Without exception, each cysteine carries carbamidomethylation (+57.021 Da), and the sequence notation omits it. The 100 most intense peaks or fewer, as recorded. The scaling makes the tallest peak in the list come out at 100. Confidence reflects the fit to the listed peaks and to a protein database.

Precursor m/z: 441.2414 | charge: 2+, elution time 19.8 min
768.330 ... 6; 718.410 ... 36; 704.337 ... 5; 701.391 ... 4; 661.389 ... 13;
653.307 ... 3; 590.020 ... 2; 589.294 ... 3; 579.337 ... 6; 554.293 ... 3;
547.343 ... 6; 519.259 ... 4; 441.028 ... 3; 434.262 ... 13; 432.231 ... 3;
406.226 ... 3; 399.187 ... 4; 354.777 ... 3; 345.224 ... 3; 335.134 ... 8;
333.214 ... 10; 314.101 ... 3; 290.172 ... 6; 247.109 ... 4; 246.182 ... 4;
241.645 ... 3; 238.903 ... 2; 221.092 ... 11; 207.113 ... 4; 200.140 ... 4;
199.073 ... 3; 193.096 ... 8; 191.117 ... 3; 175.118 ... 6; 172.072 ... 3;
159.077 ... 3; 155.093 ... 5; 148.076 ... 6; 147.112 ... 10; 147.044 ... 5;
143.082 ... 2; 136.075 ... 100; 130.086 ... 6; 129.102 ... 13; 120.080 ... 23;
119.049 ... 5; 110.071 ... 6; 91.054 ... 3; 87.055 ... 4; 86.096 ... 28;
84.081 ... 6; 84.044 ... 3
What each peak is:
136.075	immonium Y
718.410	y7
86.096	immonium L/I
434.262	y4
661.389	y6
129.102	y1-H2O
221.092	b2
333.214	y3
147.112	y1
193.096	a2
335.134	b3
547.343	y5
130.086	y1-NH3
84.081	immonium K-NH3
246.182	y2
701.391	y7-NH3
87.055	immonium N
432.231	parent-H2O++
172.072	int GN
Top candidate: YGNITSVK
Posterior probability: 0.99
Molecular formula: C39H64N10O13
Error: +3.2 ppm
Backbone bonds with an ion: 7 of 7
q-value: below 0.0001
Protein: RNA recognition motif-containing protein (TGME49_240710, S8FAJ1)
Position in protein: 203-210
Organism: Toxoplasma gondii
Precursor neutral mass: 880.468 Da
Order not shown by the fragments: none

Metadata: The sample was sourced from Toxoplasma gondii ME49. Conditions of this sample: strain: ME49; extract: in-gel tryptic digest. Proteolytic enzyme: trypsin. Spectra from Orbitrap Eclipse.